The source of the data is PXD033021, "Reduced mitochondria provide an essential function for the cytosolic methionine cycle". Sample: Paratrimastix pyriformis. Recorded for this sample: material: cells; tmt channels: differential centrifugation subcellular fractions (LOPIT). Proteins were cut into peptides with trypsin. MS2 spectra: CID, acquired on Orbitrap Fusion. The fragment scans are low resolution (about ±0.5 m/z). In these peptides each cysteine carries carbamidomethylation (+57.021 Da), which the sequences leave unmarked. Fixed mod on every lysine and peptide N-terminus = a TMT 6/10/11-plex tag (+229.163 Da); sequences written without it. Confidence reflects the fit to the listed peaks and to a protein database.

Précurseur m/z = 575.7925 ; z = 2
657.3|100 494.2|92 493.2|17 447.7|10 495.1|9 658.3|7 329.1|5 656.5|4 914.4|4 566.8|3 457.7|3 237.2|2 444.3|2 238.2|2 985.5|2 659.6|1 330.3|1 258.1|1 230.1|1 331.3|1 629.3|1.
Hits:
  QEGIPCAF (80%)
Assignments:
mz,ion
237.2,y2 +AF
494.2,y4 +PC
657.3,b4
914.4,b6 +PC
985.5,b7 +A
566.8,parent-H2O^2+
495.1,y4 M+1
658.3,b4 M+1